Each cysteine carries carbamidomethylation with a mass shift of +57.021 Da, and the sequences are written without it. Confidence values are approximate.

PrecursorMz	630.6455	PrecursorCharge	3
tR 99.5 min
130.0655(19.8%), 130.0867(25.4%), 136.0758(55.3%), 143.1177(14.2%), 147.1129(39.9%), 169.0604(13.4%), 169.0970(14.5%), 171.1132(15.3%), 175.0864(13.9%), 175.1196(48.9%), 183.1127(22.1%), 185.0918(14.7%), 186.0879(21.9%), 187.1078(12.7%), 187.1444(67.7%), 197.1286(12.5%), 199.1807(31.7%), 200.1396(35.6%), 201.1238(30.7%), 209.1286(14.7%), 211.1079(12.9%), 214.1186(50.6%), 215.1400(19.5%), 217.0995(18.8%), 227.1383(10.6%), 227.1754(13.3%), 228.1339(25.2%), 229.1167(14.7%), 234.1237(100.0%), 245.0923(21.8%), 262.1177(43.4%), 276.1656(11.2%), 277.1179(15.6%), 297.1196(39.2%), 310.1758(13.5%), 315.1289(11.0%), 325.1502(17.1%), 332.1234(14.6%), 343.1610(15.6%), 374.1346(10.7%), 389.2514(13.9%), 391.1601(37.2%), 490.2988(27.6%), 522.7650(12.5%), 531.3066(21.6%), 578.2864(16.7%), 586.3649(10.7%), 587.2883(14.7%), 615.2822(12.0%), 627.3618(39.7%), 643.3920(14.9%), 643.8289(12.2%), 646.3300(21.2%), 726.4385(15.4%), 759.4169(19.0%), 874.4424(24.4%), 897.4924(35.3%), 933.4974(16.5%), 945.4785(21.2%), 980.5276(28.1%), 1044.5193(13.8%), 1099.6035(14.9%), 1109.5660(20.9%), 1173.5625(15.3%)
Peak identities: 175.1196 y1 +R, 276.1656 y2 +T, 389.2514 y3 +L, 490.2988 y4 +T, 627.3618 y5 +H, 726.4385 y6 +V, 897.4924 y8 +GN, 1044.5193 y9 +M[Oxidation], 522.7650 y9 2+, 1173.5625 y10 +E, 587.2883 y10 2+, 643.8289 y11 2+ +L, 262.1177 b2 +NF, 391.1601 b3 +E, 980.5276 y9-CH4SO, 1109.5660 y10-CH4SO, 578.2864 y10-H2O 2+, 245.0923 b2-NH3, 374.1346 b3-NH3, 234.1237 a2, 325.1502 EVN-H2O internal, 343.1610 EVN internal
Suggested sequence: NFEVNLEM[Oxidation]GNVHTLTR
Confidence in the match: firm
Mods: oxidation on M8
Calculated monoisotopic mass: 1888.9101 Da
Mass error: +2.4 ppm
Cleavages seen: 12 of 15
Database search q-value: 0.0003
Protein: Atypical kinase coq-8, mitochondrial (coq-8, Q18486)
Position in protein: 285-300
Taxon: Caenorhabditis elegans
Measured neutral mass: 1888.915 Da

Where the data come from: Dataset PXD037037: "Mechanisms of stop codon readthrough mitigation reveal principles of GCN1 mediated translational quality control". The study's record names Caenorhabditis elegans and Homo sapiens. enzyme=trypsin. Instrument: Q Exactive HF, HCD.